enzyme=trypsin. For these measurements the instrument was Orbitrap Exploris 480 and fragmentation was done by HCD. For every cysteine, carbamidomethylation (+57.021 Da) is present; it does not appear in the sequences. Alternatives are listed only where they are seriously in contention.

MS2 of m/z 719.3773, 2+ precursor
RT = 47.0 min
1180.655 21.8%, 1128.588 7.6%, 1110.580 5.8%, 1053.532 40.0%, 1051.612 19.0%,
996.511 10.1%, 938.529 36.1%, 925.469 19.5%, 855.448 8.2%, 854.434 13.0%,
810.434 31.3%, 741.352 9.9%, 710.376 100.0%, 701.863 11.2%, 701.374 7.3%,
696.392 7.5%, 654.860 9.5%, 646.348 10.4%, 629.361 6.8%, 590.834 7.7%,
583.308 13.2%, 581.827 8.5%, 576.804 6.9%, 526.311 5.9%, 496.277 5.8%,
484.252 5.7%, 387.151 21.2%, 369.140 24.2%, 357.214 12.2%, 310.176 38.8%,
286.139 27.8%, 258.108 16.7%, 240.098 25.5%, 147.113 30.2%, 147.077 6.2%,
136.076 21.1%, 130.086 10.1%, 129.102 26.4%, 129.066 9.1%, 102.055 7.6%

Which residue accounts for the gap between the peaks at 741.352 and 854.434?
The spacing of 113.082 matches leucine or isoleucine (L/I), whose residue mass is 113.084.

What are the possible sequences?
LGDVGAAIQEHAEK
Est. probability: 0.90

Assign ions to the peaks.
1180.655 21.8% n/a, 1128.588 7.6% n/a, 1110.580 5.8% n/a, 1053.532 40.0% y10, 1051.612 19.0% n/a,
996.511 10.1% y9, 938.529 36.1% n/a, 925.469 19.5% y8, 855.448 8.2% n/a, 854.434 13.0% y7,
810.434 31.3% n/a, 741.352 9.9% y6, 710.376 100.0% n/a, 701.863 11.2% n/a, 701.374 7.3% n/a,
696.392 7.5% n/a, 654.860 9.5% n/a, 646.348 10.4% n/a, 629.361 6.8% n/a, 590.834 7.7% n/a,
583.308 13.2% n/a, 581.827 8.5% n/a, 576.804 6.9% y11++, 526.311 5.9% n/a, 496.277 5.8% n/a,
484.252 5.7% y4, 387.151 21.2% n/a, 369.140 24.2% n/a, 357.214 12.2% n/a, 310.176 38.8% n/a,
286.139 27.8% b3, 258.108 16.7% n/a, 240.098 25.5% n/a, 147.113 30.2% y1, 147.077 6.2% n/a,
136.076 21.1% n/a, 130.086 10.1% y1-NH3, 129.102 26.4% y1-H2O, 129.066 9.1% n/a, 102.055 7.6% E immonium
Looks chimeric with: EQEIKNISSVYK/2 at m/z 719.38, with 258.108 is b2, 310.176 is y2, 387.151 is b3, 496.277 is y4, 583.308 is y5, 696.392 is y6, 810.434 is y7, 938.529 is y8, 1051.612 is y9, 1128.588 is b10, 1180.655 is y10